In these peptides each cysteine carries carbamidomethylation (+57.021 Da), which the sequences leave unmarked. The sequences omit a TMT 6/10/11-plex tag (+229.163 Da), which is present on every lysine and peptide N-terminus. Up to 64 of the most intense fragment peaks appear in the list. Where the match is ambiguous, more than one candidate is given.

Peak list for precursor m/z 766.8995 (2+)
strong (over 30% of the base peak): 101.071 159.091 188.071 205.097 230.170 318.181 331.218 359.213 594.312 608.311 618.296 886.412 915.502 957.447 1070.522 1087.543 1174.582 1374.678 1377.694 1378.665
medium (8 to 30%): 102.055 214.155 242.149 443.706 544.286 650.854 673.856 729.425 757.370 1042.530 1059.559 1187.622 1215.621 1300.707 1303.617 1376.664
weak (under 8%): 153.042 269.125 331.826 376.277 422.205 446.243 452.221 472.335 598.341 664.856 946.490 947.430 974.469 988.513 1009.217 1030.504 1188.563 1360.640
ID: ESGDREALQLW [99%]
Chemical formula: C64[13C]4H106N17[15N]O22 | Monoisotopic mass: 1531.7834 Da | Mass error: +0.7 ppm | Matched intensity: 68% | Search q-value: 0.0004 | Source protein: Ketosamine-3-kinase (FN3KRP, Q9HA64) | Species: Homo sapiens | Specificity: one end was not made by the enzyme | Order not fixed by the main ion series: G3-D4, R5-E6
Explained peaks: 957.447 is b7-NH3, 230.170 is tag ion, 618.296 is b4, 205.097 is y1, 886.412 is b6-NH3, 915.502 is y7, 1174.582 is y10, 608.311 is b9²⁺, 359.213 is b1, 1070.522 is b8-NH3, 1087.543 is b8, 101.071 is imm(Q), 318.181 is y2, 159.091 is imm(W), 331.218 is a1, 214.155 is int. LQ-CO, 1215.621 is b9, 757.370 is b5-NH3, 443.706 is b6-NH3²⁺, 242.149 is int. LQ, 1187.622 is a9, 1059.559 is a8, 102.055 is imm(E), 544.286 is b8²⁺, 446.243 is b2, 974.469 is b7, 664.856 is b10²⁺, 452.221 is b6²⁺

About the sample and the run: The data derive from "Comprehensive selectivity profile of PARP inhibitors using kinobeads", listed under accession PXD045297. Derived from Homo sapiens. Sample details: material: lysate mix of HEK293, K-562, HepG2 cells and placenta; method: kinobeads pull-down, TMT labelled. Proteins were digested with trypsin.